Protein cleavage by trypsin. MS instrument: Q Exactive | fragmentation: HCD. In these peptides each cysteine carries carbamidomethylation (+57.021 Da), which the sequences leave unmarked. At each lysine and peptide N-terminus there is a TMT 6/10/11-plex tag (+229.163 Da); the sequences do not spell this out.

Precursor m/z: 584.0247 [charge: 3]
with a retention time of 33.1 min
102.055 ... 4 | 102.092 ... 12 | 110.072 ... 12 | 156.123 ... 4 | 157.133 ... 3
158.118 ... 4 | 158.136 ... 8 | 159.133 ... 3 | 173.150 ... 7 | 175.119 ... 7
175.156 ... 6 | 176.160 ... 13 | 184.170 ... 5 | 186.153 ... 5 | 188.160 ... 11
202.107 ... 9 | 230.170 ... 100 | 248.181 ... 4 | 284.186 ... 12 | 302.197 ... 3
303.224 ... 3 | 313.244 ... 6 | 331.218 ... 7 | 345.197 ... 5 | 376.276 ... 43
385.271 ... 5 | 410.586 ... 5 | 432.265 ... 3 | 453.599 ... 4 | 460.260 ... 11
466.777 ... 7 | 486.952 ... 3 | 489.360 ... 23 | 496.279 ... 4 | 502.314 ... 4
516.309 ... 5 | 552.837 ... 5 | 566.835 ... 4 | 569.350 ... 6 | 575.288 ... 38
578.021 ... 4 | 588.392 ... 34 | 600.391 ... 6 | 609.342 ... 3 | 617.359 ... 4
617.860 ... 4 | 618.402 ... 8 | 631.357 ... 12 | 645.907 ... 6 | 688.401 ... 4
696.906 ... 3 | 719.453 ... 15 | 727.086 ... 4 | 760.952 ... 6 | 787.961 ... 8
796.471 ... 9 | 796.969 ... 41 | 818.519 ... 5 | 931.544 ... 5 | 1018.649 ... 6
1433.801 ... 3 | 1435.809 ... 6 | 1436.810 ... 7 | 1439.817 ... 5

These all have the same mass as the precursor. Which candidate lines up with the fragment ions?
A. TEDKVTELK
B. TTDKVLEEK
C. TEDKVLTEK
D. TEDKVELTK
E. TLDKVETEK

Choose A, TEDKVTELK. b and y ions matched in the spectrum: 14 for A, 4 for B, 10 for C, 10 for D and 2 for E.

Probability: 0.99
Peak labels:
immonium E: 102.055
tag ion: 230.170
a1: 303.224
b1: 331.218
y1: 376.276
a2: 432.265
b2: 460.260
b4 2+: 466.777
y2: 489.360
b5 2+: 516.309
b6 2+: 566.835
b3: 575.288
precursor-H2O 3+: 578.021
y6 2+: 588.392
y3-H2O: 600.391
y3: 618.402
b7 2+: 631.357
y7 2+: 645.907
y4: 719.453
y5: 818.519